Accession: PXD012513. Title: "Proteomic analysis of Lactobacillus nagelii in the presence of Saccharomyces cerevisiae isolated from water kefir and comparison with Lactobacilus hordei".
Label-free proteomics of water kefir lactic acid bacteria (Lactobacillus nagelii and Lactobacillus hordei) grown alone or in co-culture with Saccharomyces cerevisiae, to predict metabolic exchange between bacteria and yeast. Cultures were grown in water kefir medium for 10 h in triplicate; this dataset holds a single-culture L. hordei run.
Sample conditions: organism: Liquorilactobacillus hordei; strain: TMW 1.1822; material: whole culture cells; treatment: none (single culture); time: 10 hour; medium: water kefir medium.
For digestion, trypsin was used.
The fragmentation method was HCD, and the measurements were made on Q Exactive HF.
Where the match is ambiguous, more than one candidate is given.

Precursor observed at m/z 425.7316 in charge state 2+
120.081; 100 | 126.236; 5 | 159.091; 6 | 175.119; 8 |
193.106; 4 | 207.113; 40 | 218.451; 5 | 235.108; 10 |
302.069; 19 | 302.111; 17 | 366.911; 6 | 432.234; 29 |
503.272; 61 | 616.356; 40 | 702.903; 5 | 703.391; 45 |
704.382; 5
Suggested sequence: FSIAWAR
Match confidence: firm, 99%
Theoretical neutral mass: 849.4497 Da
Error: -1.3 ppm
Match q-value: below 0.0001
Neutral mass: 849.449 Da
Order taken from the database: W5-A6
Assigned peaks: 120.081 Imm-F | 503.272 y4 | 703.391 y6 | 207.113 a2 | 616.356 y5 | 432.234 y3 | 235.108 b2 | 175.119 y1 | 159.091 Imm-W